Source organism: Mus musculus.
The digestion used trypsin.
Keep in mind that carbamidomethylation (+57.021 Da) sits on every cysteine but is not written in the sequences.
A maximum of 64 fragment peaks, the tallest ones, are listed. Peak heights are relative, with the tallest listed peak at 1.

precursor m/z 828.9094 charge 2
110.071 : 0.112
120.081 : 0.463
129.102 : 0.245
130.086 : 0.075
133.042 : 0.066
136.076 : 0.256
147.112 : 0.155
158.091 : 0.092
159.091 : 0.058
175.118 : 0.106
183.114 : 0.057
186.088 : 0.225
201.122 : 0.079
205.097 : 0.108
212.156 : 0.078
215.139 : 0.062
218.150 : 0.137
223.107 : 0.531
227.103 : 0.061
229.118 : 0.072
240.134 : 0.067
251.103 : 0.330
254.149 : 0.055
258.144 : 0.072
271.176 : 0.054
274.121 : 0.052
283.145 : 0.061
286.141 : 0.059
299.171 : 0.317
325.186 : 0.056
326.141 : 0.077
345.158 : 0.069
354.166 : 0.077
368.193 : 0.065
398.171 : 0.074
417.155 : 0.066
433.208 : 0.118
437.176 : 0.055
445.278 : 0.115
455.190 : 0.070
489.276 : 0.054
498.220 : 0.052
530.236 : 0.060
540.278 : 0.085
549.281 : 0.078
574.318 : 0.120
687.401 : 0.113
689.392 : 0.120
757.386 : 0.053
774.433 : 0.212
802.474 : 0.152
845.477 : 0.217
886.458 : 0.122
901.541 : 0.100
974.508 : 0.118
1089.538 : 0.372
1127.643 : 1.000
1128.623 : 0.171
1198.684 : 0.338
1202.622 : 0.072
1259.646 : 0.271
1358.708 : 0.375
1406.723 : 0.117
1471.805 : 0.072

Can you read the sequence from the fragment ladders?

The precursor has m/z 828.9094 and charge 2+, which gives a neutral mass of 1655.804 Da.

Beginning at water plus a proton (19.018), read the y ions from the C-terminus:
y1 147.112: +128.094 = K
y2 218.150: +71.038 = A
y4 445.278: +227.128 = a gap that may be A + R, or L/I + N, or Q + V (this step gives no order)
y5 574.318: +129.040 = E
y6 687.401: +113.083 = L/I
y7 774.433: +87.032 = S
y8 845.477: +71.044 = A
y9 974.508: +129.031 = E
y10 1089.538: +115.030 = D
y11 1202.622: +113.084 = L/I
y12 1259.646: +57.024 = G
y13 1406.723: +147.077 = F
Beyond the last y ion, up to the whole peptide (MH+): 250.09 = a gap that may be S + Y (this step gives no order)

b series (read from the N-terminus; start 1.007, a proton):
b2 251.103: +250.096 = a gap that may be S + Y (this step gives no order)
b3 398.171: +147.068 = F
b4 455.190: +57.019 = G

The steps fix (250.096 Da)FGLDEASLE(227.128 Da)AK, where a mass stands for residues that they leave open. L is written for L/I.

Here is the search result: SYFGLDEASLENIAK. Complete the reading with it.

SY weighs 250.095, for the gap of 250.096.
NI weighs 227.127, for the gap of 227.128.
Peptide mass: 1655.804 Da (calculated).

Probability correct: 0.99
Peak labels:
120.081 F immonium
129.102 y1-H2O
130.086 y1-NH3
136.076 Y immonium
147.112 y1
201.122 y2-NH3
205.097 internal FG
218.150 y2
223.107 a2
229.118 internal LD
251.103 b2
286.141 internal GLD
299.171 internal NIA
398.171 b3
433.208 internal FGLD
437.176 b4-H2O
445.278 y4
455.190 b4
574.318 y5
687.401 y6
774.433 y7
845.477 y8
974.508 y9
1089.538 y10
1202.622 y11
1259.646 y12
1406.723 y13